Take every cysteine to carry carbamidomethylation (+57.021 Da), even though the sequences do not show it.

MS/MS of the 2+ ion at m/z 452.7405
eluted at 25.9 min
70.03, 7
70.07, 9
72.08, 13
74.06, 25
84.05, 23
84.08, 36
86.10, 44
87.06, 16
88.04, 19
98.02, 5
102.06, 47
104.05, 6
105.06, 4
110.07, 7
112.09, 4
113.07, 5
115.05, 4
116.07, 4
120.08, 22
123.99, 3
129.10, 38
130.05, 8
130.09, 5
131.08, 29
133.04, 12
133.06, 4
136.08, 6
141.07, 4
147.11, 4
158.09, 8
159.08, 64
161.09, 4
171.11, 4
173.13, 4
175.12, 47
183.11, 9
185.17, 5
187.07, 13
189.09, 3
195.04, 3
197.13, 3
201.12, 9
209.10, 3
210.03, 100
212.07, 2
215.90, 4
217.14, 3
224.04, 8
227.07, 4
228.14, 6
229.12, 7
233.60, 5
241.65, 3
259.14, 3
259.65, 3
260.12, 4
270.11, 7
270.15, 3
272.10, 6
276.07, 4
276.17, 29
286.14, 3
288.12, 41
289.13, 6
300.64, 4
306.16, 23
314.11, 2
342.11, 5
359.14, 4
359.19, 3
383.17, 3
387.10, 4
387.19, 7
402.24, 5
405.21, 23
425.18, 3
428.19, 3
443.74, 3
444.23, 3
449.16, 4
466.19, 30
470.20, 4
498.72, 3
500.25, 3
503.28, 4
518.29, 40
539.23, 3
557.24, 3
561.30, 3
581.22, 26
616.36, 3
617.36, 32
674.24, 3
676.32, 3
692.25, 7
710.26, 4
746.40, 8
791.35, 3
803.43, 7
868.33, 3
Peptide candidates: {"TGEVIETR": "almost certain"}
Mods: none | Molecular formula: C37H65N11O15 | Monoisotopic mass: 903.4662 Da | Error: +0.3 ppm | Matched intensity: 46% | Bond coverage: 7 of 7 | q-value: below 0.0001 | Order not fixed by the main ion series: none
Matched peaks: imm V at 72.08, a1 at 74.06, imm E-H2O at 84.05, imm L/I at 86.10, imm E at 102.06, imm R-NH3 at 112.09, a2 at 131.08, b2-H2O at 141.07, y1-NH3 at 158.09, b2 at 159.08, y1 at 175.12, y2-NH3 at 259.14, y4^2+ at 259.65, a3 at 260.12, b3-H2O at 270.11, y2 at 276.17, GEV internal at 286.14, b3 at 288.12, a4 at 359.19, b4 at 387.19, y3 at 405.21, p-H2O^2+ at 443.74, y4 at 518.29, y5 at 617.36, y6 at 746.40, y7 at 803.43

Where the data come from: The proteins underwent trypsin digestion. These are HCD spectra acquired on Q Exactive HF-X.